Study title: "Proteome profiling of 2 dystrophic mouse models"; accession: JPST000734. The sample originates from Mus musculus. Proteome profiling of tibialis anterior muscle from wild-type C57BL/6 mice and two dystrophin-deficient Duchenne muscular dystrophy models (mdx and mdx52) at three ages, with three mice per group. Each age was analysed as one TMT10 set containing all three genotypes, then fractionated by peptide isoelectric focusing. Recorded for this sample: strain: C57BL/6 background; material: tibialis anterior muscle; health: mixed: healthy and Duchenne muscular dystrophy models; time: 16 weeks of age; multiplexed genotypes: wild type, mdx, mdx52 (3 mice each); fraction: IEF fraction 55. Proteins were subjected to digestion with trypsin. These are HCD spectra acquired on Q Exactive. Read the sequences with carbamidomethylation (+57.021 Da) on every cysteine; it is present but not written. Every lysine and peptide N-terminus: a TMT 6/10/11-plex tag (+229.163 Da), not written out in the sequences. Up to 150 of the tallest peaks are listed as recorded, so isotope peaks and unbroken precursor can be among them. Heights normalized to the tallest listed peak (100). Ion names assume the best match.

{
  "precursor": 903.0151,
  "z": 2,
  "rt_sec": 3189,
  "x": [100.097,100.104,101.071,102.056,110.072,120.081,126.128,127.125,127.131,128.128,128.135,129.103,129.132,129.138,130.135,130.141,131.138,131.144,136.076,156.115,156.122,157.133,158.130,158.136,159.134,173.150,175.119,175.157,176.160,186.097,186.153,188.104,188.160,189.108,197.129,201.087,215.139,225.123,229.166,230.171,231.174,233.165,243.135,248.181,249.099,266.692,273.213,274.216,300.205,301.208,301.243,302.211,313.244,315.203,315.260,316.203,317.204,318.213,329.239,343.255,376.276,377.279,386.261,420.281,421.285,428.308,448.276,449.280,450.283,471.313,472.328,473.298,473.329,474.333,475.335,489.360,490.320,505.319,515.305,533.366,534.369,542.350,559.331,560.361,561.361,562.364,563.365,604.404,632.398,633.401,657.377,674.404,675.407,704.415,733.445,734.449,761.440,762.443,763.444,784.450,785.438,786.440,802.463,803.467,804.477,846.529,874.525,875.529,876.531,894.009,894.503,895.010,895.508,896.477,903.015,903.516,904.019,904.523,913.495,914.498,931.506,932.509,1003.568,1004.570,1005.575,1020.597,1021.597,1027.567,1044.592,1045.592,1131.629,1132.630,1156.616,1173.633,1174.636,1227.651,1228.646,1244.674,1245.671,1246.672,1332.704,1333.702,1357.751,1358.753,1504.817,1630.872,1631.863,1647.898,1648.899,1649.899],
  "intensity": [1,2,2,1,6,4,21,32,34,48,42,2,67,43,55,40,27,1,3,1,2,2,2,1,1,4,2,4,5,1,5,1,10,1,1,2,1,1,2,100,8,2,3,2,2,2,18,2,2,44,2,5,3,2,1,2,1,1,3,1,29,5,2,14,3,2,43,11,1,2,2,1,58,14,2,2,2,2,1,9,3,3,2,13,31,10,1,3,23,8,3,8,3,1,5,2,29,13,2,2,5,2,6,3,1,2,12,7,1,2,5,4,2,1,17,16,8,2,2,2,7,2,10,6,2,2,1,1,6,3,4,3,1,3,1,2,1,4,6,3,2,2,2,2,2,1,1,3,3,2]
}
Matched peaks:
ion	m/z
y1	376.28
y2	473.33
y3	560.36
y4	674.40
y5	802.46
y6	931.51
y7	1044.59
y8	1173.63
y9	1244.67
y10	1357.75
y11	1504.82
b1	301.21
b2	448.28
b3	561.36
b4	632.40
b5	761.44
b6	874.53
b7	1003.57
b8	1131.63
b9	1245.67
b10	1332.70
y3-H2O	542.35
y4-NH3	657.38
y5-H2O	784.45
y5-NH3	785.44
y6-H2O	913.50
y7-NH3	1027.57
y8-NH3	1156.62
b9-H2O	1227.65
a1	273.21
a2	420.28
a3	533.37
a4	604.40
a5	733.45
a6	846.53
prec-H2O(2+)	894.01
prec-NH3(2+)	894.50
prec(2+)	903.02
int. AE	201.09
int. EL-CO	215.14
int. EL-H2O	225.12
int. EL	243.14
immonium Q	101.07
immonium E	102.06
immonium F	120.08
intact tag	230.17
reporter	126.13
reporter	127.13
reporter	127.13
reporter	128.13
reporter	128.14
reporter	129.13
reporter	129.14
reporter	130.14
reporter	130.14
reporter	131.14
reporter	131.14
intact tag 13C	231.17
a1 13C	274.22
b1 13C	302.21
y1 13C	377.28
a2 13C	421.29
b2 13C	449.28
b2 13C2	450.28
y2 13C	474.33
y2 13C2	475.34
a3 13C	534.37
b3 13C	562.36
b3 13C2	563.37
b4 13C	633.40
y4 13C	675.41
a5 13C	734.45
b5 13C	762.44
b5 13C2	763.44
y5-NH3 13C	786.44
y5 13C	803.47
y5 13C2	804.48
b6 13C	875.53
b6 13C2	876.53
prec-NH3(2+) 13C	895.01
prec-NH3(2+) 13C2	895.51
prec(2+) 13C	903.52
prec(2+) 13C2	904.02
prec(2+) 13C3	904.52
y6-H2O 13C	914.50
y6 13C	932.51
b7 13C	1004.57
b7 13C2	1005.58
y7 13C	1045.59
b8 13C	1132.63
y8 13C	1174.64
b9-H2O 13C	1228.65
b9 13C	1246.67
b10 13C	1333.70
y10 13C	1358.75
First choice: AFLAELEQNSPK, secure
Mods: only the fixed ones
Theoretical neutral mass: 1804.0136 Da
Bond coverage: 11 of 11
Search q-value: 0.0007
Source protein: Microtubule-actin cross-linking factor 1, isoforms 1/2/3/4 (Macf1, Q9QXZ0)
Residues: 4474-4485
Protein's organism: Mus musculus